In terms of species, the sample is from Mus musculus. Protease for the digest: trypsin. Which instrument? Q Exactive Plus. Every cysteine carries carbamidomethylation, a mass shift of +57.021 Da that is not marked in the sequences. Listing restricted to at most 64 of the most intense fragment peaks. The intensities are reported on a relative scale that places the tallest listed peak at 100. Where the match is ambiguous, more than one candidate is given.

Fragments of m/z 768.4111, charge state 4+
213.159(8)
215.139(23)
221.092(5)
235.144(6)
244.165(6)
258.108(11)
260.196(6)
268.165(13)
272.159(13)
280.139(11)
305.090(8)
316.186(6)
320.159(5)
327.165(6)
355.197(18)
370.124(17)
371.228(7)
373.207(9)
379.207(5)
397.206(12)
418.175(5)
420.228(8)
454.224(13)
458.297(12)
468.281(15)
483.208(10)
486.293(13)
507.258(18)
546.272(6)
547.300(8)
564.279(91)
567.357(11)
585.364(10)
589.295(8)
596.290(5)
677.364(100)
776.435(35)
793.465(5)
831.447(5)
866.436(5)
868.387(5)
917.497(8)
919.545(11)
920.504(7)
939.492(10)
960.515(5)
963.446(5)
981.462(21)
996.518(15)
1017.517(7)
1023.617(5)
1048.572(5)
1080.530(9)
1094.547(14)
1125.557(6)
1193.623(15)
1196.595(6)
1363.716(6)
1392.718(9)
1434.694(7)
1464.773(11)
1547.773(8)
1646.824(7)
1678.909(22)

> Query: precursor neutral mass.
3069.615 Da, calculated as (m/z − 1.00728) × 4.

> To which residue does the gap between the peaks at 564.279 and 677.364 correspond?
The gap is 113.085, which matches leucine or isoleucine (L/I), residue mass 113.084.

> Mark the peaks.
260.20 = y2, 420.23 = y3, 507.26 = y4, 564.28 = y5, 677.36 = y6, 776.44 = y7, 939.49 = y8, 996.52 = y9, 1125.56 = y10, 1196.60 = y11, 1392.72 = y13, 215.14 = b2, 316.19 = b3, 373.21 = b4, 486.29 = b5, 585.36 = b6, 1678.91 = b17, 546.27 = y5-18, 355.20 = b4-18, 468.28 = b5-18, 458.30 = a5, 213.16 = int(IV), 221.09 = int(GY), 258.11 = int(AEG), 268.17 = int(PVA), 272.16 = int(LTG), 305.09 = int(GSC), 320.16 = int(GYV), 371.23 = int(TGIV), 397.21 = int(PVAE), 418.18 = int(IGSC)

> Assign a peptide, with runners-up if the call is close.
TLTGIVIDSGDGVTHVIPVAEGYVIGSCIK (confidence 99%)